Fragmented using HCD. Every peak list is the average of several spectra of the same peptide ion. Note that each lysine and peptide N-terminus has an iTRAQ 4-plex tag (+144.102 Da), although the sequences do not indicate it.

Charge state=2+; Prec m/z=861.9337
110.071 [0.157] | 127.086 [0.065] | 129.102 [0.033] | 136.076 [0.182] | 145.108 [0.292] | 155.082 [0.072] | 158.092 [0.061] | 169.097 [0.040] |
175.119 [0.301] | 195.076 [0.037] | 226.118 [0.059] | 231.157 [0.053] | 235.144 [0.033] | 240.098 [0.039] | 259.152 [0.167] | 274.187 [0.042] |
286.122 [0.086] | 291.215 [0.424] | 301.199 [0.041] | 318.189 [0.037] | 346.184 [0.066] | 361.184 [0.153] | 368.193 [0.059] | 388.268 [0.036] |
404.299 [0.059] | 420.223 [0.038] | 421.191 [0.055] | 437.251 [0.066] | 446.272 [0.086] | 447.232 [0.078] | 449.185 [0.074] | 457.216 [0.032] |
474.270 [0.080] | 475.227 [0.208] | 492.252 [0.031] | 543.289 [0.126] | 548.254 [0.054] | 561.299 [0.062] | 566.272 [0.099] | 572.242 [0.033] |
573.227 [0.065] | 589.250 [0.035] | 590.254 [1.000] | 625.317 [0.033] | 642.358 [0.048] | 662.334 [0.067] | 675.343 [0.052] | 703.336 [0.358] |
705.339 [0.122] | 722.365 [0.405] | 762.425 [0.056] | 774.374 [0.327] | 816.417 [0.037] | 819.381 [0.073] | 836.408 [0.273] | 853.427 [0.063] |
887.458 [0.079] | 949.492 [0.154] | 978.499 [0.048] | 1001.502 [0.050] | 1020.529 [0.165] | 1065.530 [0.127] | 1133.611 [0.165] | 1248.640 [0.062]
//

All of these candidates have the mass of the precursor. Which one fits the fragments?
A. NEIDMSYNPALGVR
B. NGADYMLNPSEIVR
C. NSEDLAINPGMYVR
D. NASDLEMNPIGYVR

Candidate C. For the b and y ions, the match counts are 3 for A, 3 for B, 18 for C and 6 for D.

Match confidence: very strong, 99%
Fragment assignments:
175.119 → y1+ +R
274.187 → y2+ +V
437.251 → y3+ +Y
625.317 → y5+ +GM
722.365 → y6+ +P
836.408 → y7+ +N
949.492 → y8+ +I
1020.529 → y9+ +A
1133.611 → y10+ +L
1248.640 → y11+ +D
259.152 → b1+ +N
346.184 → b2+ +S
475.227 → b3+ +E
590.254 → b4+ +D
703.336 → b5+ +L
774.374 → b6+ +A
887.458 → b7+ +I
1001.502 → b8+ +N
158.092 → y1-NH3+
420.223 → y3-NH3+
705.339 → y6-NH3+
819.381 → y7-NH3+
457.216 → b3-H2O+
572.242 → b4-H2O+
573.227 → b4-NH3+
231.157 → a1+
318.189 → a2+
447.232 → a3+
675.343 → a5+
853.427 → precursor-NH3++
127.086 → int(PG-CO)
155.082 → int(PG)
286.122 → int(PGM)
449.185 → int(PGMY)
548.254 → int(PGMYV)
136.076 → immonium Y
145.108 → intact tag